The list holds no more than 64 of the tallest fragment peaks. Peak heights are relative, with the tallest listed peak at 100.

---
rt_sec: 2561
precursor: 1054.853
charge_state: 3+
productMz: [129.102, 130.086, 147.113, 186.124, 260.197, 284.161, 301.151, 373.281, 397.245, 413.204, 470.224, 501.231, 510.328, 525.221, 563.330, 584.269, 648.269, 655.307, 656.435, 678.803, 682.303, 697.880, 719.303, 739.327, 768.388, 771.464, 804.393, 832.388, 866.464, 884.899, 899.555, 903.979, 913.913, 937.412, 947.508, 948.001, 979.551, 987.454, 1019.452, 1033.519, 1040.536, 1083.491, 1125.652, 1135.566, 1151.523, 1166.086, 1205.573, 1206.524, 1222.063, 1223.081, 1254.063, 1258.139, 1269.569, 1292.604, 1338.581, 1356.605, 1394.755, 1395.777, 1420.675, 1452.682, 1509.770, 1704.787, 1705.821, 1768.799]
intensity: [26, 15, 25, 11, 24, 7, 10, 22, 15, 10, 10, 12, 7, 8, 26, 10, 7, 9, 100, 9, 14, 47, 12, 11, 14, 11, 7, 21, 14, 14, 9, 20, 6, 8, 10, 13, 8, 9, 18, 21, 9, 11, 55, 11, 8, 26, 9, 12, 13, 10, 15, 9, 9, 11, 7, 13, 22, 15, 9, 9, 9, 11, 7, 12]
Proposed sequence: GKDEAM(ox)AIGGHWSPSLDGPDPEKDPSVLIK (99%)
Mods: oxidation on M6
Chemical formula: C138H216N36O47S
Calculated monoisotopic mass: 3161.5339 Da
Intensity explained: 80%
Bond coverage: 18 of 29
Protein match: Cell division cycle and apoptosis regulator protein 1 (CCAR1, Q8IX12)
Protein positions: 493-522
Protein's organism: Homo sapiens
Residues the ladder does not order: G1-K2, E4-A5, G9-H11, P14-L16, G18-D20, P21-E22, P25-V27
Fragment assignments:
y1: 147.113
y2: 260.197
y3: 373.281
y6: 656.435
y7: 771.464
y8: 899.555
y10: 1125.652
y10 2+: 563.330
y13: 1394.755
y13 2+: 697.880
y14: 1509.770
y17 2+: 903.979
y19 2+: 1040.536
y22 2+: 1166.086
y24 2+: 1258.139
b2: 186.124
b3: 301.151
b5: 501.231
b6: 648.269
b7: 719.303
b8: 832.388
b11: 1083.491
b12: 1269.569
b13: 1356.605
b13 2+: 678.803
b17: 1768.799
b17 2+: 884.899
b20 2+: 1019.452
b24 2+: 1254.063
y1-H2O: 129.102
y1-NH3: 130.086
b6-CH4SO: 584.269
b7-CH4SO: 655.307
b8-CH4SO: 768.388
b12-CH4SO: 1205.573
b13-CH4SO: 1292.604
b13-H2O: 1338.581
a8: 804.393
precursor-CH4SO 3+: 1033.519
internal-PSV: 284.161
internal-PSVL: 397.245
internal-PSLD: 413.204
internal-DPEK: 470.224
internal-PSVLI: 510.328
internal-PDPEKD: 682.303

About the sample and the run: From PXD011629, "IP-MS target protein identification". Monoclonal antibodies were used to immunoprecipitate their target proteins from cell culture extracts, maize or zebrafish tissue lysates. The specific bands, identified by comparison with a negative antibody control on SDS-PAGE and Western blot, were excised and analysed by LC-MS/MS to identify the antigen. Sample details: material: SDS-PAGE gel band of immunoprecipitate; treatment: immunoprecipitation with monoclonal antibody; extract: antibody pull-down, in-gel digest. Digestion protease: trypsin. The fragmentation method was HCD.